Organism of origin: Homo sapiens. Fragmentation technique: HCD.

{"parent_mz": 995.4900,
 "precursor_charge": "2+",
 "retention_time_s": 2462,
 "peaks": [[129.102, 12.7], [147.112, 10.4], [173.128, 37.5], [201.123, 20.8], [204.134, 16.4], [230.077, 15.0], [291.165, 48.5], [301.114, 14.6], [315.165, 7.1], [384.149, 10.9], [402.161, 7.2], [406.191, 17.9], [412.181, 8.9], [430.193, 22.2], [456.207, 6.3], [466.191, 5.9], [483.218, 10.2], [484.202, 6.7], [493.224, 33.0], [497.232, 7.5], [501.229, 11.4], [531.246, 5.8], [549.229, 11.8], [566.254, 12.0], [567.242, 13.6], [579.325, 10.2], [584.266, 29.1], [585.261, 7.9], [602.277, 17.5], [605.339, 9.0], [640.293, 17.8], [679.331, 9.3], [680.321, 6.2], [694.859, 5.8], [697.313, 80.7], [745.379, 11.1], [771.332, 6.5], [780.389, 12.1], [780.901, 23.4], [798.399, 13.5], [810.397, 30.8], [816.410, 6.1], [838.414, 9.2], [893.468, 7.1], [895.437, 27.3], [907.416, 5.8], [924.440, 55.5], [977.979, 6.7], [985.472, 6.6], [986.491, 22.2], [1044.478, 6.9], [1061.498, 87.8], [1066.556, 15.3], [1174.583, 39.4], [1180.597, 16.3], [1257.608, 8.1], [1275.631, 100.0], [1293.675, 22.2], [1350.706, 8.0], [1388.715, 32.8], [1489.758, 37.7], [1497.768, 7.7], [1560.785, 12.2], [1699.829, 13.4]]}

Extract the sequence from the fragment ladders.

The precursor is at m/z 995.4900, its charge is 2+, and its neutral mass is 1988.965 Da.

Here is the y series, read from the C-terminus and starting from water plus a proton (19.018):
y1 147.112: +128.094 = K
y2 204.134: +57.022 = G
y3 291.165: +87.031 = S
y4 406.191: +115.026 = D
y5 493.224: +87.033 = S
y6 640.293: +147.069 = F
y7 697.313: +57.020 = G
y8 810.397: +113.084 = L/I
y9 924.440: +114.043 = N
y10 1061.498: +137.058 = H
y11 1174.583: +113.085 = L/I
y12 1275.631: +101.048 = T
y13 1388.715: +113.084 = L/I
y14 1489.758: +101.043 = T
y15 1560.785: +71.027 = A
From the last y ion to the intact peptide (MH+): 429.19 = an unassigned stretch

Stepping through the b ions from the N-terminus, beginning from a proton (1.007):
b2 201.123: +200.116 = a gap that could be L/I + S, or T + V
b3 315.165: +114.042 = N
b4 430.193: +115.028 = D
b5 501.229: +71.036 = A
b6 602.277: +101.048 = T
b8 816.410: +214.133 = a gap that could be L/I + T
b10 1066.556: +250.146 = a gap that could be H + L/I
b11 1180.597: +114.041 = N
b12 1293.675: +113.078 = L/I
b13 1350.706: +57.031 = G
b14 1497.768: +147.062 = F
b16 1699.829: +202.061 = a gap that could be A + M, or D + S
Difference between MH+ less water and the last b ion: 272.13 = an unassigned stretch

These steps get as far as <200.116>NDATLTLHNLGFSDSGK, leaving the gaps open. L stands for leucine or isoleucine, which have the same mass.

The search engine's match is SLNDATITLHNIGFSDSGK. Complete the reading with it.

200.116 Da is SL, whose residues add up to 200.116.
Calculated mass 1988.980 Da; observed 1988.965 Da.

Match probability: 0.90
Annotated peaks: 147.112 y1 | 204.134 y2 | 291.165 y3 | 406.191 y4 | 493.224 y5 | 640.293 y6 | 697.313 y7 | 810.397 y8 | 924.440 y9 | 1061.498 y10 | 1174.583 y11 | 1275.631 y12 | 1388.715 y13 | 694.859 y13(2+) | 1489.758 y14 | 745.379 y14(2+) | 1560.785 y15 | 780.901 y15(2+) | 838.414 y16(2+) | 895.437 y17(2+) | 201.123 b2 | 315.165 b3 | 430.193 b4 | 501.229 b5 | 602.277 b6 | 816.410 b8 | 1066.556 b10 | 1180.597 b11 | 1293.675 b12 | 1350.706 b13 | 1497.768 b14 | 1699.829 b16 | 129.102 y1-H2O | 907.416 y9-NH3 | 1044.478 y10-NH3 | 1257.608 y12-H2O | 412.181 b4-H2O | 483.218 b5-H2O | 484.202 b5-NH3 | 584.266 b6-H2O | 798.399 b8-H2O | 173.128 a2 | 986.491 p-H2O(2+) | 230.077 internal ND | 301.114 internal NDA | 402.161 internal NDAT